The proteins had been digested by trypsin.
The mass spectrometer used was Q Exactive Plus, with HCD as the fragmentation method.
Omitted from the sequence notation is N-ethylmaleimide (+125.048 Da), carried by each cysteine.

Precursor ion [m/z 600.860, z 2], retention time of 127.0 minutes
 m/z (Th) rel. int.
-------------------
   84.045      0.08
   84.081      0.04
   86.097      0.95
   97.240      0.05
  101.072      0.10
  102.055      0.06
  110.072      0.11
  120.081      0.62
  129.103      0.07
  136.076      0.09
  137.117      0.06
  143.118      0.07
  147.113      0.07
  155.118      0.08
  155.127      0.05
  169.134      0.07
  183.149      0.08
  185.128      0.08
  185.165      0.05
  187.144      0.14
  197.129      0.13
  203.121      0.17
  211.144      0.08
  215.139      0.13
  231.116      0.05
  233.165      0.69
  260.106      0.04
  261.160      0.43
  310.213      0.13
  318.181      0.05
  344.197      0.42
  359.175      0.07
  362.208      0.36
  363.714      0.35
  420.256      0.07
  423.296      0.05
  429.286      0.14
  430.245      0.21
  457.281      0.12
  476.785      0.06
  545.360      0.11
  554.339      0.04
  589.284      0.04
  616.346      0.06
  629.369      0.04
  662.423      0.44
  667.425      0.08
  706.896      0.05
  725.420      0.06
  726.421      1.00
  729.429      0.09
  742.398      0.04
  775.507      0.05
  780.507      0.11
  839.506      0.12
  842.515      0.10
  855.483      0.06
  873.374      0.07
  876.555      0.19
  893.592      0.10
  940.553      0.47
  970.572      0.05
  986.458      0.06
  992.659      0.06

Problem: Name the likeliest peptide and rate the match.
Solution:
  FLTLPAM[+15.9949]ILR[+10.0083] (confidence 98%)

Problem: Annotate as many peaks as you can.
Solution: 86.097 (immonium L/I), 120.081 (immonium F), 183.149 (int LP-CO), 185.128 (y1), 187.144 (int LT-CO), 197.129 (int LT-H2O), 211.144 (int LP), 215.139 (int LT), 233.165 (a2), 261.160 (b2), 344.197 (b3-H2O), 362.208 (b3), 363.714 (y6++), 420.256 (y7++), 457.281 (b4-H2O), 554.339 (b5-H2O), 629.369 (y5), 662.423 (y6-CH4SO), 726.421 (y6), 775.507 (y7-CH4SO), 839.506 (y7), 876.555 (y8-CH4SO), 940.553 (y8)

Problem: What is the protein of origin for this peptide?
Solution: Chaperone Ric-8 (ric8a, Q9W358), residues 420 to 429.

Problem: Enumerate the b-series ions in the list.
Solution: b2 and b3.

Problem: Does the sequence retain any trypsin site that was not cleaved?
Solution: The peptide contains none.

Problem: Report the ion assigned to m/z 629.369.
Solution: m/z 629.369 is assigned as y5, that is, the last 5 residues (AMILR), charge 1+.